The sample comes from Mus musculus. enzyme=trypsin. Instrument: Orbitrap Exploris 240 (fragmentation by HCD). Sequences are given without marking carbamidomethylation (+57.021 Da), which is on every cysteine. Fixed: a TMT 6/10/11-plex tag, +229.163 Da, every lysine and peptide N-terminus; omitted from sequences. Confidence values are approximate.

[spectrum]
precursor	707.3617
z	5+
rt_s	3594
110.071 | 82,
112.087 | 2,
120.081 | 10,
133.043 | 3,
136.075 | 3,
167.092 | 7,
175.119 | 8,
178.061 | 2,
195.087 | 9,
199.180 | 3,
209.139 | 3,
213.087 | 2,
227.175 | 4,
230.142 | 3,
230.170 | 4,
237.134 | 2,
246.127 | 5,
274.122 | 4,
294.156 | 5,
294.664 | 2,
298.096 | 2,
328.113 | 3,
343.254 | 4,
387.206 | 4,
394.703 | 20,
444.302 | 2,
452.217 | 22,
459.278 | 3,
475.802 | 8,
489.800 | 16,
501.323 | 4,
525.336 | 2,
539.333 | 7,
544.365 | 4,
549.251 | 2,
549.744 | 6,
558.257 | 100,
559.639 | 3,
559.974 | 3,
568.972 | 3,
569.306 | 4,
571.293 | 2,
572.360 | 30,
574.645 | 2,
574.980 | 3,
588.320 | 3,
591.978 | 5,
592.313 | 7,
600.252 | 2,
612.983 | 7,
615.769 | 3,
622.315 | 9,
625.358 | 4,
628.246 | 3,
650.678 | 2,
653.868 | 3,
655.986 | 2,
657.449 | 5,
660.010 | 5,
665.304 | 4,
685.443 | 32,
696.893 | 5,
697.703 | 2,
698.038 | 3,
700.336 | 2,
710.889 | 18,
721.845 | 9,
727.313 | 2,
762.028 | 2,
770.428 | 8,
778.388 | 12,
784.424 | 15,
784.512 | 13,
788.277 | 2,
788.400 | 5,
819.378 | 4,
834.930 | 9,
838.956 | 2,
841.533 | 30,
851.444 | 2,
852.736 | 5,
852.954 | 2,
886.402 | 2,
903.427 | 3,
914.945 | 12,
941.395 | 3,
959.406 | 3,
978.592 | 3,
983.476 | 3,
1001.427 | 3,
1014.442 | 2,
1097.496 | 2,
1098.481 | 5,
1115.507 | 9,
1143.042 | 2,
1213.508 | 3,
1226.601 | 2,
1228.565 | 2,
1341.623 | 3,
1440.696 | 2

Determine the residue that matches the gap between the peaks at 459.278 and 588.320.
The interval measures 129.042 and matches glutamate (E), residue mass 129.043.

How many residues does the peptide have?
30 residues in total.

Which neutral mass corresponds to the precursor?
Evaluating 5 × (m/z − 1.00728) gives 3531.772 Da.

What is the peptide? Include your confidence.
LTGAIVGHVGDGNFHCILLVDPDDAEEQRR, 0.99

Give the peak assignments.
175.119	y_1 +R
459.278	y_3 +QR
230.142	y_3^2+
588.320	y_4 +E
294.664	y_4^2+
788.400	y_6 +AE
394.703	y_6^2+
903.427	y_7 +D
452.217	y_7^2+
1115.507	y_9 +PD
558.257	y_9^2+
615.769	y_10^2+ +D
665.304	y_11^2+ +V
721.845	y_12^2+ +L
778.388	y_13^2+ +L
834.930	y_14^2+ +I
914.945	y_15^2+ +C
983.476	y_16^2+ +H
655.986	y_16^3+
762.028	y_19^3+ +GNF
1228.565	y_21^2+ +GD
819.378	y_21^3+
343.254	b_1 +L
444.302	b_2 +T
501.323	b_3 +G
572.360	b_4 +A
685.443	b_5 +I
784.512	b_6 +V
841.533	b_7 +G
978.592	b_8 +H
489.800	b_8^2+
539.333	b_9^2+ +V
625.358	b_11^2+ +GD
653.868	b_12^2+ +G
710.889	b_13^2+ +N
784.424	b_14^2+ +F
852.954	b_15^2+ +H
568.972	b_15^3+
622.315	b_16^3+ +C
660.010	b_17^3+ +I
697.703	b_18^3+ +L
571.293	y_4-NH3
700.336	y_5-NH3
886.402	y_7-NH3
1001.427	y_8-NH3
1097.496	y_9-H2O
1098.481	y_9-NH3
549.251	y_9-H2O^2+
549.744	y_9-NH3^2+
1213.508	y_10-NH3
544.365	a_4
657.449	a_5
167.092	int GH-CO
195.087	int GH
199.180	int IL-CO
209.139	int HV-CO
213.087	int DP
227.175	int IL
237.134	int HV
246.127	int CI-CO
274.122	int CI
294.156	int VGH
298.096	int HC
328.113	int DPD
387.206	int CIL
110.071	imm. H
112.087	imm. R-NH3
120.081	imm. F
133.043	imm. C(cam)
230.170	tag ion
569.306	b_15^3+ isotope
698.038	b_18^3+ isotope

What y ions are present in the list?
y1, y3, y4, y6, y7, y9, y10, y11, y12, y13, y14, y15, y16, y19 and y21.